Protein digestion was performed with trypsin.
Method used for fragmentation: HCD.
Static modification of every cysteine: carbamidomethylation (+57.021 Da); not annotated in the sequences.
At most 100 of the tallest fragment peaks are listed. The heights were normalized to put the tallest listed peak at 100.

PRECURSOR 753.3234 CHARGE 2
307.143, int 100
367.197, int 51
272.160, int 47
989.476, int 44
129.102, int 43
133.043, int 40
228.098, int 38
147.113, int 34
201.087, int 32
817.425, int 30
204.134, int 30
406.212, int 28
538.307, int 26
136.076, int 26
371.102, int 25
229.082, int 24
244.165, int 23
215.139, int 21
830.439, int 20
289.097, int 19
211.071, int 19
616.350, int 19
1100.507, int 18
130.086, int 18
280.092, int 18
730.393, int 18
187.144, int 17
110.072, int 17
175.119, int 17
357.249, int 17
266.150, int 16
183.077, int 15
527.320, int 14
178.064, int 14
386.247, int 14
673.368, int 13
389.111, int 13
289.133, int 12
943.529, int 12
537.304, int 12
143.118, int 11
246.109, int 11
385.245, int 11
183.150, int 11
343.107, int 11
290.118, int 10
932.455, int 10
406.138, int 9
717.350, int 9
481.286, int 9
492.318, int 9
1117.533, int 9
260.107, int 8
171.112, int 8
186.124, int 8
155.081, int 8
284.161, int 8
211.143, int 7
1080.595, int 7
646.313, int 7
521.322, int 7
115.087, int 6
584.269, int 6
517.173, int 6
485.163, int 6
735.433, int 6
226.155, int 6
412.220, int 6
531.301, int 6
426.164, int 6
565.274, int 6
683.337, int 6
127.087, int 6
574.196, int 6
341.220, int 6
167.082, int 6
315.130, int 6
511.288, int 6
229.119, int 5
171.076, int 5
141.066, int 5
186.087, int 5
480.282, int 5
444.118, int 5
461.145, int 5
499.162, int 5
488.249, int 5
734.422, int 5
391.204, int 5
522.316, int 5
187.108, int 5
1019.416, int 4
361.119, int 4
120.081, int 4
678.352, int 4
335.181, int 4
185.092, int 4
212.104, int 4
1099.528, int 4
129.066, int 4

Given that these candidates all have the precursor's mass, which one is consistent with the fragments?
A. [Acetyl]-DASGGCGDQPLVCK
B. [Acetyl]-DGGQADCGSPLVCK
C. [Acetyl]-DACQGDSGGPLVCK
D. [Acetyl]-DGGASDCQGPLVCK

C; [Acetyl]-DACQGDSGGPLVCK. Looking at matched b and y ions, we get 5 for A, 4 for B, 14 for C and 5 for D.

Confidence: almost certain
Fragment annotation: 129.102 [y1-H2O], 130.086 [y1-NH3], 133.043 [Imm-C(cam)], 147.113 [y1], 201.087 [a2], 211.071 [b2-H2O], 212.104 [int. GGP], 229.082 [b2], 289.133 [y2-H2O], 290.118 [y2-NH3], 307.143 [y2], 361.119 [a3], 371.102 [b3-H2O], 389.111 [b3], 406.212 [y3], 461.145 [int. CQGD], 499.162 [b4-H2O], 517.173 [b4], 574.196 [b5], 616.350 [y5], 673.368 [y6], 730.393 [y7], 817.425 [y8], 932.455 [y9], 989.476 [y10], 1099.528 [y11-H2O], 1100.507 [y11-NH3], 1117.533 [y11]